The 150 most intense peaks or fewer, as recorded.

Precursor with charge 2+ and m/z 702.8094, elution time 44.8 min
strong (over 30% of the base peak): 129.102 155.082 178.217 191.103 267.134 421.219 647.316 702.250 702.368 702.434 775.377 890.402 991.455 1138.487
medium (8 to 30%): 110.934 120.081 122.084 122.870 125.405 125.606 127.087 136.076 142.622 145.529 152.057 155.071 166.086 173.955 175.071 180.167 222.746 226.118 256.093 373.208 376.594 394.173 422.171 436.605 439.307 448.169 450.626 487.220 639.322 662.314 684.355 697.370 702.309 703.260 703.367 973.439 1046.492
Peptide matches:
#1 RYTPEQDTM[Oxidation]TF 99%
PTMs: oxidation on M9; Chemical formula: C60H89N15O22S; Theoretical neutral mass: 1403.6027 Da; Bonds covered: 7 of 10; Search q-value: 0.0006; Neutral mass: 1403.604 Da; Order taken from the database: R1-T3, P4-E5
Peak identities: 120.08 imm(F), 136.08 imm(Y), 166.09 y1, 267.13 y2, 421.22 b3, 487.22 b8-H2O++, 647.32 b5, 775.38 b6, 890.40 b7, 973.44 b8-H2O, 991.46 b8, 1138.49 b9

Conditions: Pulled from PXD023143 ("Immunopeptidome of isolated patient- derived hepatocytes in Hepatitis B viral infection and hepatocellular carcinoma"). Sample origin: Homo sapiens. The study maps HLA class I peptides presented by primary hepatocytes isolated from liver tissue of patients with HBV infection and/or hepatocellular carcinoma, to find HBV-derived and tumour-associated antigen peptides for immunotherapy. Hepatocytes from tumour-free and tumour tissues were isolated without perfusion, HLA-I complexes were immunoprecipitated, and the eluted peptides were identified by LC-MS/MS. Recorded for this sample: extract: HLA-I bound peptides (immunoprecipitation). There was no protease digestion in this experiment. The fragmentation method was HCD, and the measurements were made on Orbitrap Fusion Lumos.